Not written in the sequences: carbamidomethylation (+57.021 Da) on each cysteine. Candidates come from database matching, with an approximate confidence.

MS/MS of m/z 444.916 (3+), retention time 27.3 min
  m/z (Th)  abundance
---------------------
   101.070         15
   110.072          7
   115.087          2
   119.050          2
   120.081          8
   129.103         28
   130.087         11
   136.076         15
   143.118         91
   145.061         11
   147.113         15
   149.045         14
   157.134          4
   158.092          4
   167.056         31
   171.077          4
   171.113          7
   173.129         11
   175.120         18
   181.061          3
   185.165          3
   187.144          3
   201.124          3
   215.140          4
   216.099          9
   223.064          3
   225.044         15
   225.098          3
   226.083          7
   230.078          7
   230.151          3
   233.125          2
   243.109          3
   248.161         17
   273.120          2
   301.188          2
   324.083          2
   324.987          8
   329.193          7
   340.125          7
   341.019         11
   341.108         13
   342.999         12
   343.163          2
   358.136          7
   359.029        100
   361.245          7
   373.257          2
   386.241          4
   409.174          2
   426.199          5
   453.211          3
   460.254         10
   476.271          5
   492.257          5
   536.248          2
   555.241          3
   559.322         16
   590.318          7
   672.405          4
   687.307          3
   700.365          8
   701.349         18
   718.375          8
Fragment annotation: {"175.12": "y(1)", "136.08": "immonium Y", "329.19": "y(3)", "492.26": "y(4)", "158.09": "y(1)-NH3"}
Top hit: KIENDLKYPGR
How sure: probable, 90%
Modified residues: none | Calculated monoisotopic mass: 1331.7197 Da | Intensity explained: 7% | Backbone bonds with an ion: 3 of 10 | Neutral mass: 1331.726 Da | Order not shown by the fragments: K1-K7, P9-G10

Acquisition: Sample details: organism: Treponema sp. T19; material: cell pellet. Digestion of the proteins employed trypsin. Which instrument? Q Exactive.